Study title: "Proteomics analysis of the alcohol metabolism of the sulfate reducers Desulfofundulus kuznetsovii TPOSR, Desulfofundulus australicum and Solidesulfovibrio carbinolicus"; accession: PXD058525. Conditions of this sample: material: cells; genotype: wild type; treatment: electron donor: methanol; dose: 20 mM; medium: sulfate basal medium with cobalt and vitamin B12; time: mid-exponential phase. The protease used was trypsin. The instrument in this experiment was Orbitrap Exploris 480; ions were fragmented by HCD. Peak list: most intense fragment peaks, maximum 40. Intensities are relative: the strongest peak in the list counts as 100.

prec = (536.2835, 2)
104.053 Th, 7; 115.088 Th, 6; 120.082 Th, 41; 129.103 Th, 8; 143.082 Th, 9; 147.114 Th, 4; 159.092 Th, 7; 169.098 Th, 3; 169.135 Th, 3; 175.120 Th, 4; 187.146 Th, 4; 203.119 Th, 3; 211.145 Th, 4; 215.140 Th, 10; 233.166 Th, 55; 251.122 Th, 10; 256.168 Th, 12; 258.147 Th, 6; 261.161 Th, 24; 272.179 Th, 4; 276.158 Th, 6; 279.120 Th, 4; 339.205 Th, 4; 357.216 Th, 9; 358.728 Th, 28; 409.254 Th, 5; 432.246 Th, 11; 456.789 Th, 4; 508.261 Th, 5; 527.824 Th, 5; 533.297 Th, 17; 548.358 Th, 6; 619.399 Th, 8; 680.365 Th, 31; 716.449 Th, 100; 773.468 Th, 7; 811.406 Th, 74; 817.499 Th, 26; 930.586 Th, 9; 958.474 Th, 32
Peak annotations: immonium M 104.053, immonium F 120.082, y(1)-H2O 129.103, y(1) 147.114, a(2) 233.166, internal FM-CO 251.122, y(2)-H2O 258.147, b(2) 261.161, y(2) 276.158, internal FM 279.120, y(3)-H2O 357.216, y(4) 432.246, y(5) 533.297, y(6) 680.365, y(7) 811.406, y(8) 958.474
Proposed peptides:
* IFMFTGVEK [99%]
Mods: none; Formula: C51H78N10O13S; Theoretical neutral mass: 1070.5471 Da; Bonds covered: 7 of 8; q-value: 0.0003; From protein: 3-hydroxyacyl-[acyl-carrier-protein] dehydratase FabZ (fabZ, A0A4P6HGV6); Neutral mass: 1070.552 Da
Likely also present: AALTPAFIIR (2+), giving b(2) 143.082, y(1) 175.120, b(3) 256.168, y(4) 548.358, y(5) 619.399, y(6) 716.449, y(7) 817.499, y(8) 930.586